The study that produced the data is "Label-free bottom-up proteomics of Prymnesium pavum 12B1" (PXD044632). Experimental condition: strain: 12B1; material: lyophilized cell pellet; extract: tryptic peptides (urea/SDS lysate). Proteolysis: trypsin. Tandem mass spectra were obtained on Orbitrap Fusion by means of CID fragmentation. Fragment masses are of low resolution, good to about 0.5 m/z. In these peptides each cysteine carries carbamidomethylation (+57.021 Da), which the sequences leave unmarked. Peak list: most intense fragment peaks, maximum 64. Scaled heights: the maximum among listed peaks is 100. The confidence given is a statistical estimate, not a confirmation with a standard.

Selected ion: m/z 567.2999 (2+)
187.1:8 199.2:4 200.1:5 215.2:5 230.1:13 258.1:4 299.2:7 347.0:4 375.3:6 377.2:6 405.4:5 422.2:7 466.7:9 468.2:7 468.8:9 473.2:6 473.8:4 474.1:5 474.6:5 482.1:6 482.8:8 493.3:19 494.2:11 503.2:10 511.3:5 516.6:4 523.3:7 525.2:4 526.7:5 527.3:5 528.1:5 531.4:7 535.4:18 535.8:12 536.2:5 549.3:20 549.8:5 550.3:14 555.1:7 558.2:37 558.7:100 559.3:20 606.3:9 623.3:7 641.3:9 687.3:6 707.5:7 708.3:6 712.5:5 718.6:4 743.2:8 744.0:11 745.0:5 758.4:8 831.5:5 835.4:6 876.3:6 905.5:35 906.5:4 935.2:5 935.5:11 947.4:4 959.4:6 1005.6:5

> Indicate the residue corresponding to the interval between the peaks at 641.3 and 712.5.
The observed gap, 71.2, agrees with the residue mass of alanine (A), 71.0.

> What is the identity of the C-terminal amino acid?
That is lysine (K).

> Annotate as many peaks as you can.
parent-H2O(2+)	558.2
y4	493.3
y5	606.3
b6	641.3
y6	707.5
y3	422.2
b6-H2O	623.3
b3	299.2
y7	835.4
b7	712.5

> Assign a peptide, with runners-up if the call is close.
AVQQTIAQM[Oxidation]K 99%

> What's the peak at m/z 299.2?
That peak, m/z 299.2, is b3: the first 3 residues (AVQ), charge 1+.

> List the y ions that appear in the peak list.
y3, y4, y5, y6 and y7.

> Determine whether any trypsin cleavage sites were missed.
Zero.

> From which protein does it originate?
C3H1-type domain-containing protein (AB1Y20_010883, A0AB34IT33), residues 32 to 41.